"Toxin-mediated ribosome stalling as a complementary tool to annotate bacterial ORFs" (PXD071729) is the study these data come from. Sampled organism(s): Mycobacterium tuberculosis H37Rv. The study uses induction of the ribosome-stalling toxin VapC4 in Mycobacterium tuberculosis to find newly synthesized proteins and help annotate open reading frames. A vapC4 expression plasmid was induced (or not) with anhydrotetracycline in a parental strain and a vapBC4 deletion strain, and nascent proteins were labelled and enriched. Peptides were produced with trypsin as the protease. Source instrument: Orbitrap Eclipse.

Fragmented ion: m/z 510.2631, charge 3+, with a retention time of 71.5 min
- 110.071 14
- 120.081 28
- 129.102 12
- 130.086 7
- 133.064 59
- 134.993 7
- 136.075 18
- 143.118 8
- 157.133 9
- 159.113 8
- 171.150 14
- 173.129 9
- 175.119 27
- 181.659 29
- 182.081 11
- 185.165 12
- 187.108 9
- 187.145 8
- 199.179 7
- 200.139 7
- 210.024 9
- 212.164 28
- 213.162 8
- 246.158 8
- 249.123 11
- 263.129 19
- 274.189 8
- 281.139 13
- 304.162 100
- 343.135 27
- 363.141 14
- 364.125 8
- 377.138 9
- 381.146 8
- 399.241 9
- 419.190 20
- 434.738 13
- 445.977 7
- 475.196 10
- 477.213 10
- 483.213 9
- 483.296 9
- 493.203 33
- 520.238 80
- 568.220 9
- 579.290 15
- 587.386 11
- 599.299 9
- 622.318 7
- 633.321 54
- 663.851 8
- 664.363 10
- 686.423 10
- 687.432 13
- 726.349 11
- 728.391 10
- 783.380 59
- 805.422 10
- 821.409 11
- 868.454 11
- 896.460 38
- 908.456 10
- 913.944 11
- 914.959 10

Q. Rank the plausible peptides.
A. VVQHDFGLLTDER
Conf.: 99%
Other candidates: nothing close

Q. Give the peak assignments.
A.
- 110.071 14 Imm-H
- 120.081 28 Imm-F
- 129.102 12 unknown
- 130.086 7 unknown
- 133.064 59 unknown
- 134.993 7 unknown
- 136.075 18 unknown
- 143.118 8 unknown
- 157.133 9 unknown
- 159.113 8 unknown
- 171.150 14 a2
- 173.129 9 unknown
- 175.119 27 y1
- 181.659 29 unknown
- 182.081 11 unknown
- 185.165 12 unknown
- 187.108 9 unknown
- 187.145 8 unknown
- 199.179 7 unknown
- 200.139 7 unknown
- 210.024 9 unknown
- 212.164 28 unknown
- 213.162 8 unknown
- 246.158 8 unknown
- 249.123 11 unknown
- 263.129 19 unknown
- 274.189 8 unknown
- 281.139 13 b5-H2O^2
- 304.162 100 y2
- 343.135 27 unknown
- 363.141 14 unknown
- 364.125 8 unknown
- 377.138 9 unknown
- 381.146 8 unknown
- 399.241 9 unknown
- 419.190 20 y3
- 434.738 13 unknown
- 445.977 7 unknown
- 475.196 10 unknown
- 477.213 10 unknown
- 483.213 9 unknown
- 483.296 9 unknown
- 493.203 33 unknown
- 520.238 80 y4
- 568.220 9 unknown
- 579.290 15 b5
- 587.386 11 unknown
- 599.299 9 unknown
- 622.318 7 unknown
- 633.321 54 y5
- 663.851 8 unknown
- 664.363 10 unknown
- 686.423 10 unknown
- 687.432 13 unknown
- 726.349 11 b6
- 728.391 10 y6-H2O
- 783.380 59 b7
- 805.422 10 unknown
- 821.409 11 unknown
- 868.454 11 unknown
- 896.460 38 b8
- 908.456 10 unknown
- 913.944 11 unknown
- 914.959 10 unknown

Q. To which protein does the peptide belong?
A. 5'-methylthioadenosine/S-adenosylhomocysteine nucleosidase (mtnN, P9WJM3), residues 97 to 109.

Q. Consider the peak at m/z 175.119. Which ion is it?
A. m/z 175.119 is identified as y1, representing the last residue (R), charge 1+.

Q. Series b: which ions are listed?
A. b5, b6, b7 and b8.